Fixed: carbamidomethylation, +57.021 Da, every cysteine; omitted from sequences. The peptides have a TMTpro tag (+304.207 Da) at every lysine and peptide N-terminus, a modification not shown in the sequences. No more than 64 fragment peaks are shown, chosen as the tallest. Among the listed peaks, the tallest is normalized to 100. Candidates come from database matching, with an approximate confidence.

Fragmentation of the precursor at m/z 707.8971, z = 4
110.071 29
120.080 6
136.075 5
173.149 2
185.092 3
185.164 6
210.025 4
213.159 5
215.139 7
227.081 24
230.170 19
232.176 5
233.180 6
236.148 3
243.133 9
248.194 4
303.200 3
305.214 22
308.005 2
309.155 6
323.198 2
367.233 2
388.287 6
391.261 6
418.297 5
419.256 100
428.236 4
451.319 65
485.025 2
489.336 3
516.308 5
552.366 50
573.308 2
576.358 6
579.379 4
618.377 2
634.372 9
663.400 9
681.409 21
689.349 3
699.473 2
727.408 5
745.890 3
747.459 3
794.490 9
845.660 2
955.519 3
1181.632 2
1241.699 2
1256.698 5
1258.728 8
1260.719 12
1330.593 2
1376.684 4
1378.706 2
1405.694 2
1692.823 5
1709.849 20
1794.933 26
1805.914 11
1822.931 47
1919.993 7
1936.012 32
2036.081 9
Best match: NPPNQSSNERPPSLLVIETK
Estimated confidence: confident, 99%
PTMs: only the fixed ones
Calculated mass: 2827.5689 Da
Mass error: -3.4 ppm
Source protein: U2 snRNP-associated SURP motif-containing protein (U2surp, A0A8I5ZXP5)
Position in protein: 169-188
Fragment annotation: 451.319 [y1 +K] | 552.366 [y2 +T] | 681.409 [y3 +E] | 794.490 [y4 +I] | 419.256 [b1 +N] | 516.308 [b2 +P] | 727.408 [b4 +PN] | 1709.849 [b13] | 1822.931 [b14 +L] | 1936.012 [b15 +L] | 663.400 [y3-H2O] | 1692.823 [b13-NH3] | 1805.914 [b14-NH3] | 391.261 [a1] | 1794.933 [a14] | 185.092 [int PS] | 185.164 [int LV-CO] | 213.159 [int LV] | 215.139 [int IE-CO] | 243.133 [int IE] | 309.155 [int PPN] | 305.214 [whole tag]

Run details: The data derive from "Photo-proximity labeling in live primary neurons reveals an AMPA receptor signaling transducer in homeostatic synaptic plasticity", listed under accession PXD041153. The sample was sourced from Rattus norvegicus. Peptides were produced with trypsin as the protease. MS used: Orbitrap Exploris 480. Peaks come from MaxQuant's processed lists, in which most multiply charged fragments are given as 1+.